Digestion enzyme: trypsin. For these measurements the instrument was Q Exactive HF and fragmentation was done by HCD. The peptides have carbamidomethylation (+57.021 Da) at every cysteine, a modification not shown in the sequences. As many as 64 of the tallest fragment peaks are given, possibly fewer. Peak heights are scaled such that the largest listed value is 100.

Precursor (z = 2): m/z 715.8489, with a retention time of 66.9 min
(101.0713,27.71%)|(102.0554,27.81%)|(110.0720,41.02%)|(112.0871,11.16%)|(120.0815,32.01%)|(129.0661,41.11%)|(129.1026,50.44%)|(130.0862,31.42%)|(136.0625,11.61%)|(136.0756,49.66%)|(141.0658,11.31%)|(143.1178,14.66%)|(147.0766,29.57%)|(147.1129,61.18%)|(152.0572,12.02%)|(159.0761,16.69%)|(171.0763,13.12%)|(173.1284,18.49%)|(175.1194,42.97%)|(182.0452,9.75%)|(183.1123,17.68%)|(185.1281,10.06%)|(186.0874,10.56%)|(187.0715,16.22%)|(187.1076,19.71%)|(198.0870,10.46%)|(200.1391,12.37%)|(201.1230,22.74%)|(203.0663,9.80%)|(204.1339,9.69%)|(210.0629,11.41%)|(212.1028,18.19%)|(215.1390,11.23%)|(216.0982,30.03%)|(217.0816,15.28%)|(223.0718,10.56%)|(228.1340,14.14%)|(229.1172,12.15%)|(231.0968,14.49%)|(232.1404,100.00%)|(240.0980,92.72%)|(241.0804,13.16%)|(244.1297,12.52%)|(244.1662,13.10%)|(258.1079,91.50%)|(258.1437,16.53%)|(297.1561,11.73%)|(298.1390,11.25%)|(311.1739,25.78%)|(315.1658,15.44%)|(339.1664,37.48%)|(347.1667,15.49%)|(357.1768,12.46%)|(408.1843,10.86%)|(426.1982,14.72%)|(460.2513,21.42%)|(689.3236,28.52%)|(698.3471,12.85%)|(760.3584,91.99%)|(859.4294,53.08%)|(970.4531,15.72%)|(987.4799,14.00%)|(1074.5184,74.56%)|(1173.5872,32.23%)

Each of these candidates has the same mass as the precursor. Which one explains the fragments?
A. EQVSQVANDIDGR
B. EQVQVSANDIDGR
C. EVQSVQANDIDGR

Candidate A. b and y ions matched: 12 for A, 10 for B and 10 for C.

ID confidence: high, 99%
Fragment annotation:
101.0713	Q immonium
102.0554	a1
112.0871	R-NH3 immonium
175.1194	y1
186.0874	internal-AN
187.1076	internal-VS
198.0870	internal-SQ-H2O
200.1391	internal-QV-CO
201.1230	internal-DI-CO
216.0982	internal-SQ
228.1340	internal-QV
229.1172	internal-DI
232.1404	y2
240.0980	b2-H2O
241.0804	b2-NH3
258.1079	b2
297.1561	internal-QVS-H2O
315.1658	internal-QVS
339.1664	b3-H2O
347.1667	y3
357.1768	b3
426.1982	b4-H2O
460.2513	y4
689.3236	y6
760.3584	y7
859.4294	y8
970.4531	y9-NH3
987.4799	y9
1074.5184	y10
1173.5872	y11